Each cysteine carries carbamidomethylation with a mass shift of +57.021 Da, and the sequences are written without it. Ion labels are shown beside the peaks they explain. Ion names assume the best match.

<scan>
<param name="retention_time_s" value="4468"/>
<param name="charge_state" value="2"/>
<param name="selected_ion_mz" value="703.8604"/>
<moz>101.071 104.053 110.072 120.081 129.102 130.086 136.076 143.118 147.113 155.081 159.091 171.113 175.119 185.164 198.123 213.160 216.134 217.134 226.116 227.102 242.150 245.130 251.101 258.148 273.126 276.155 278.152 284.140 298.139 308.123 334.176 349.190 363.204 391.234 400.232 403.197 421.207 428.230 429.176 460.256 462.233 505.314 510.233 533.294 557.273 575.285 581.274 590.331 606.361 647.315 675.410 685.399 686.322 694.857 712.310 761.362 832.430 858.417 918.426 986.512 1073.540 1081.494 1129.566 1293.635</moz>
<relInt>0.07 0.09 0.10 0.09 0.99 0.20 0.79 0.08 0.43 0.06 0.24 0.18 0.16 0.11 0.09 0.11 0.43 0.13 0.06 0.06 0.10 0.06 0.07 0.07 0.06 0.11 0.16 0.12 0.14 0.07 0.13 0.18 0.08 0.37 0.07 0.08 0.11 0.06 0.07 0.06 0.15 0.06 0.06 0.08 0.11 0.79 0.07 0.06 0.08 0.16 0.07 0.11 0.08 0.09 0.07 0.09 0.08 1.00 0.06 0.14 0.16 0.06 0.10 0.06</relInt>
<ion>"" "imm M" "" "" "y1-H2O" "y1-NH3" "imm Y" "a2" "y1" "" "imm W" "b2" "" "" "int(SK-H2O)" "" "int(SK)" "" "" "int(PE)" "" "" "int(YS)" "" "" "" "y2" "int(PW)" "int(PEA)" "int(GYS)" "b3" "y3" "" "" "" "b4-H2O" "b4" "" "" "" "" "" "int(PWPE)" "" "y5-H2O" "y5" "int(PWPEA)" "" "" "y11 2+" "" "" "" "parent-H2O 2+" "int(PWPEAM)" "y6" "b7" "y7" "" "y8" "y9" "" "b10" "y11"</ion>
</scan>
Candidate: LGYSKPWPEAMK
Confidence: secure
Monoisotopic mass: 1405.7064 Da
Share of listed intensity explained: 73%
Bond coverage: 10 of 11
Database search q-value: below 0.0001
From protein: Angiotensin-converting enzyme (Ace, P09470)

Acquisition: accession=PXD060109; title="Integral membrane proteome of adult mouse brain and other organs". The biological material was derived from Mus musculus. The enzyme used for digestion was trypsin.